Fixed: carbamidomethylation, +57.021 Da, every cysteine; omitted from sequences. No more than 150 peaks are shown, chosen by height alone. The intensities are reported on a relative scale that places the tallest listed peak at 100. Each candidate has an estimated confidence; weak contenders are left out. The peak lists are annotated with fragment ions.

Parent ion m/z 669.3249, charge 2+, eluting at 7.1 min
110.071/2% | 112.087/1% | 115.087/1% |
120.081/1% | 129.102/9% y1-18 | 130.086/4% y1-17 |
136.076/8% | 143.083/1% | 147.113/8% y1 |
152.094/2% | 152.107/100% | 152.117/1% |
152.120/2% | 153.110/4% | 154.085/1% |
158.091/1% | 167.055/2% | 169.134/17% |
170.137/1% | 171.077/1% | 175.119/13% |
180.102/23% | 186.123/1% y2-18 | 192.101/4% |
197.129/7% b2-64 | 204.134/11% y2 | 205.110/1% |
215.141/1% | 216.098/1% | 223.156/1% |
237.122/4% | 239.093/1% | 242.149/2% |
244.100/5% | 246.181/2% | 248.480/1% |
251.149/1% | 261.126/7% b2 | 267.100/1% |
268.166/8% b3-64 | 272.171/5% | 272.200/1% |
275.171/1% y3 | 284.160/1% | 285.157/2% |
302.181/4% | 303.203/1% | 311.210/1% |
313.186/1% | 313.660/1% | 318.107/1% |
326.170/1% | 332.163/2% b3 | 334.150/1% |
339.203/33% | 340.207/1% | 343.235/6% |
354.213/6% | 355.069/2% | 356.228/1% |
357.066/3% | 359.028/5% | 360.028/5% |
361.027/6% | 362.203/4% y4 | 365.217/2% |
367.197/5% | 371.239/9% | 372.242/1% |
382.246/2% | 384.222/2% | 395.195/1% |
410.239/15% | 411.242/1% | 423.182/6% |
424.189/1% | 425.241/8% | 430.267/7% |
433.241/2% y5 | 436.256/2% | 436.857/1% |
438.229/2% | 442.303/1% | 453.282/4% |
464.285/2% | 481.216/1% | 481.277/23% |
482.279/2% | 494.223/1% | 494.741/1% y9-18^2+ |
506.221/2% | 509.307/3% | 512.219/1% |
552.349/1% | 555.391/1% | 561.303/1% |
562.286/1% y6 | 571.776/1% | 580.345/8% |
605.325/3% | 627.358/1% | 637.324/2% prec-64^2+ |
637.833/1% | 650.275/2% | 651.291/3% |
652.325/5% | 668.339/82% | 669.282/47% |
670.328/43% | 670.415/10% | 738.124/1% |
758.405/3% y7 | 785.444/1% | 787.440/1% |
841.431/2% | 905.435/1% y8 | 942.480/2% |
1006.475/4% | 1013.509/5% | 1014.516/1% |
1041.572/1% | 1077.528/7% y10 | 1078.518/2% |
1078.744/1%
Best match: LM[Oxidation]ATM[Oxidation]K[Crotonyl]EASAGK
Match confidence: 0.90
Modified residues: oxidation on M2, oxidation on M5 and crotonylation on K6 | Formula: C55H96N14O20S2 | Error: -1.1 ppm | Explained intensity: 11% | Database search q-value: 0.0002 | Source protein: Large ribosomal subunit protein uL10 (rplJ, P0A7J5) | Residues: 139-150 | Species: Escherichia coli | Precursor neutral mass: 1336.635 Da

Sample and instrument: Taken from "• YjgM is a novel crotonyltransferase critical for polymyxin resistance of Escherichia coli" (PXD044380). Biological source: Escherichia coli. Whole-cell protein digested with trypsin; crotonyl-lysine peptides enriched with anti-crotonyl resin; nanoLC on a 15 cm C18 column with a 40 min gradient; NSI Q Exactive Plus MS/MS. Conditions of this sample: material: whole-cell protein; genotype: wild type; extract: crotonyl-lysine peptide enrichment. Cleaved with trypsin. Acquired with HCD fragmentation.